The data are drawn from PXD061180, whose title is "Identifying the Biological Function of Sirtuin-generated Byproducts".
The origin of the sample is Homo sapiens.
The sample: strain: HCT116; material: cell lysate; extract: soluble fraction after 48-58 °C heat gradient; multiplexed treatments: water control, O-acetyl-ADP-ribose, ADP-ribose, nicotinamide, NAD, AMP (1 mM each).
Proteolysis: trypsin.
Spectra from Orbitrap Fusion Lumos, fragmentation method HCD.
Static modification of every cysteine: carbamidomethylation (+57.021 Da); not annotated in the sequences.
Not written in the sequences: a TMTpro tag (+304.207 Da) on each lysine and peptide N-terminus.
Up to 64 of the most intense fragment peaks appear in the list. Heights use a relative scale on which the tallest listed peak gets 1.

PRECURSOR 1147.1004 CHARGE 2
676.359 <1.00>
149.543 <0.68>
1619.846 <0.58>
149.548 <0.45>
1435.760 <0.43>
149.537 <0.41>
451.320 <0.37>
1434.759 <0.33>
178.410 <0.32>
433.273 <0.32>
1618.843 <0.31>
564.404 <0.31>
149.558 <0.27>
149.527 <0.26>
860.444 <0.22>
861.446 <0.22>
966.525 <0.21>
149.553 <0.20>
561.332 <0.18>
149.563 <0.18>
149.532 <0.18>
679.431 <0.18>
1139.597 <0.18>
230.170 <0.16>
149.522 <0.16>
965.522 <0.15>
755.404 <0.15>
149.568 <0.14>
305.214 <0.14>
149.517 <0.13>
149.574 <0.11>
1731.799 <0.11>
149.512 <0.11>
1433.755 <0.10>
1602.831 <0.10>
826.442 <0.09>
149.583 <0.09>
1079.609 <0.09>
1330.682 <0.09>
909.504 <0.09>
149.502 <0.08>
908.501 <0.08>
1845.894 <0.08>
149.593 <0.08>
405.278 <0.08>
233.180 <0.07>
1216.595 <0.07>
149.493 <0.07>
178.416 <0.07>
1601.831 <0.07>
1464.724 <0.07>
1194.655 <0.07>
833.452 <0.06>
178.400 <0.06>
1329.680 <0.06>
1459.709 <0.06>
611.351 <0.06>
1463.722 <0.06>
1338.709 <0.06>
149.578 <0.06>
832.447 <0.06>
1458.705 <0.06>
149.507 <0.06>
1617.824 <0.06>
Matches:
  QQDPSPGSNLGGGDDLK (prob. 99%)
Modifications: only the fixed ones | Calculated monoisotopic mass: 2292.1843 Da | Precursor error: +0.8 ppm | Backbone bonds with an ion: 9 of 16 | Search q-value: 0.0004 | From protein: Isoform 2 of Core-binding factor subunit beta (CBFB, Q13951-2) | Species: Homo sapiens | Observed mass: 2292.186 Da | Order not shown by the fragments: P4-S5, P6-L10, G12-D14
Annotation:
676.359 <1.00> (b3)
149.543 <0.68> (unassigned)
1619.846 <0.58> (unassigned)
149.548 <0.45> (unassigned)
1435.760 <0.43> (unassigned)
149.537 <0.41> (unassigned)
451.320 <0.37> (y1)
1434.759 <0.33> (unassigned)
178.410 <0.32> (unassigned)
433.273 <0.32> (b1)
1618.843 <0.31> (unassigned)
564.404 <0.31> (y2)
149.558 <0.27> (unassigned)
149.527 <0.26> (unassigned)
860.444 <0.22> (b5)
861.446 <0.22> (b5 13C)
966.525 <0.21> (unassigned)
149.553 <0.20> (unassigned)
561.332 <0.18> (b2)
149.563 <0.18> (unassigned)
149.532 <0.18> (unassigned)
679.431 <0.18> (y3)
1139.597 <0.18> (unassigned)
230.170 <0.16> (unassigned)
149.522 <0.16> (unassigned)
965.522 <0.15> (y7)
755.404 <0.15> (b4-H2O)
149.568 <0.14> (unassigned)
305.214 <0.14> (whole tag)
149.517 <0.13> (unassigned)
149.574 <0.11> (unassigned)
1731.799 <0.11> (unassigned)
149.512 <0.11> (unassigned)
1433.755 <0.10> (y12)
1602.831 <0.10> (unassigned)
826.442 <0.09> (unassigned)
149.583 <0.09> (unassigned)
1079.609 <0.09> (unassigned)
1330.682 <0.09> (unassigned)
909.504 <0.09> (y6 13C)
149.502 <0.08> (unassigned)
908.501 <0.08> (y6)
1845.894 <0.08> (unassigned)
149.593 <0.08> (unassigned)
405.278 <0.08> (a1)
233.180 <0.07> (unassigned)
1216.595 <0.07> (unassigned)
149.493 <0.07> (unassigned)
178.416 <0.07> (unassigned)
1601.831 <0.07> (unassigned)
1464.724 <0.07> (unassigned)
1194.655 <0.07> (unassigned)
833.452 <0.06> (unassigned)
178.400 <0.06> (unassigned)
1329.680 <0.06> (unassigned)
1459.709 <0.06> (unassigned)
611.351 <0.06> (unassigned)
1463.722 <0.06> (unassigned)
1338.709 <0.06> (unassigned)
149.578 <0.06> (unassigned)
832.447 <0.06> (a5)
1458.705 <0.06> (unassigned)
149.507 <0.06> (unassigned)
1617.824 <0.06> (unassigned)